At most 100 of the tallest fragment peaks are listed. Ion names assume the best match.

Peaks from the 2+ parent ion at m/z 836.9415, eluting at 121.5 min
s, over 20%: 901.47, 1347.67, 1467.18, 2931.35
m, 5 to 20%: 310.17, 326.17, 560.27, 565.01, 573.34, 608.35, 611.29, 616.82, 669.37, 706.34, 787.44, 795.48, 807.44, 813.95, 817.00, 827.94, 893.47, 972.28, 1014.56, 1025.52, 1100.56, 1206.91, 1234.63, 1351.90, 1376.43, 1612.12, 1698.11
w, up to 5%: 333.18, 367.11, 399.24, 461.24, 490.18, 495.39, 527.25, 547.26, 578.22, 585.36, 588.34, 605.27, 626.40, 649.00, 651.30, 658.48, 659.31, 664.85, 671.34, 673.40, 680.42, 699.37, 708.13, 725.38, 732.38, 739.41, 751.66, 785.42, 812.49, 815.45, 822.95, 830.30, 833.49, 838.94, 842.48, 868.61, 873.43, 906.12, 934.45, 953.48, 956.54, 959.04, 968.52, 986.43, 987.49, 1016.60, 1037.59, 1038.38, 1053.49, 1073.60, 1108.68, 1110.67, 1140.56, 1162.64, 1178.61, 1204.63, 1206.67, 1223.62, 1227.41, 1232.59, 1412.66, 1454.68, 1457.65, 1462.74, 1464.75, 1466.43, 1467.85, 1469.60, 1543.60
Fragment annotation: {"y5": 573.34, "y10 2+": 616.82, "y7": 787.44, "prec-H2O 2+": 827.94, "y8": 901.47, "y9": 1014.56, "b9": 1100.56, "y11": 1347.67}
Top hit: VLIDW(+31.99)INDVLVGER
Confidence in the match: 40%

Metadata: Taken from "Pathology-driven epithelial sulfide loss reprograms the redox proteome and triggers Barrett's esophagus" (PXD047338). Species: Homo sapiens. The sample: material: esophageal biopsy. Protein digestion was performed with trypsin. The spectra were recorded on timsTOF Pro 2.